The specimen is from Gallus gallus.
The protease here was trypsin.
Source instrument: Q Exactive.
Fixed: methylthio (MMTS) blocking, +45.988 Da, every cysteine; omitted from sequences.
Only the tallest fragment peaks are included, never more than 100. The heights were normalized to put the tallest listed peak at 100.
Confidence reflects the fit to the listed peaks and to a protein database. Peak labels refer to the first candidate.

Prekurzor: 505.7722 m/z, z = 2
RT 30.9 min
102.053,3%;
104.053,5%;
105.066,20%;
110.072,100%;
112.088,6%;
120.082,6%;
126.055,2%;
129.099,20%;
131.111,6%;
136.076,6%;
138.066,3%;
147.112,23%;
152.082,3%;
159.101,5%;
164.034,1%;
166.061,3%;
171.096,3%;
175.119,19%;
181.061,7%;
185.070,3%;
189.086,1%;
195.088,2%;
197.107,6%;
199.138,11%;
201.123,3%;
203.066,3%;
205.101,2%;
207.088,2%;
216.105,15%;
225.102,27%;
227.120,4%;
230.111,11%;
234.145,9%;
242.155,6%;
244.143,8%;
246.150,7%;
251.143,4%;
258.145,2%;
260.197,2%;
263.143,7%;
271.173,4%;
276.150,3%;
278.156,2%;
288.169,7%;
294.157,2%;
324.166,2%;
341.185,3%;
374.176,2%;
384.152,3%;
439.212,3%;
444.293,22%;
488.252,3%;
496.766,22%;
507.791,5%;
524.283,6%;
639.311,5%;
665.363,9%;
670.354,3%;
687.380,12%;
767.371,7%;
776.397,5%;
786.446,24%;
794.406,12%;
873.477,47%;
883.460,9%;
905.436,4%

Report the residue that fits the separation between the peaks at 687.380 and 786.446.
It works out to 99.066, which fits valine (V) (residue mass 99.068).

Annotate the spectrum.
y1 +R 175.119, y4 +GVL 444.293, y6 +QD 687.380, y7 +V 786.446, y8 +S 873.477, b2 +HS 225.102, b3 +V 324.166, y2-NH3 271.173, y6-NH3 670.354, b2-H2O 207.088, p-H2O++ 496.766, imm H 110.072, imm R-NH3 112.088

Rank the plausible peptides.
HSVQDGVLR (firm)

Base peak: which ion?
Identity of m/z 110.072: imm H - the immonium ion of histidine.

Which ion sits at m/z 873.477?
m/z 873.477 is y8: the last 8 residues (SVQDGVLR), charge 1+.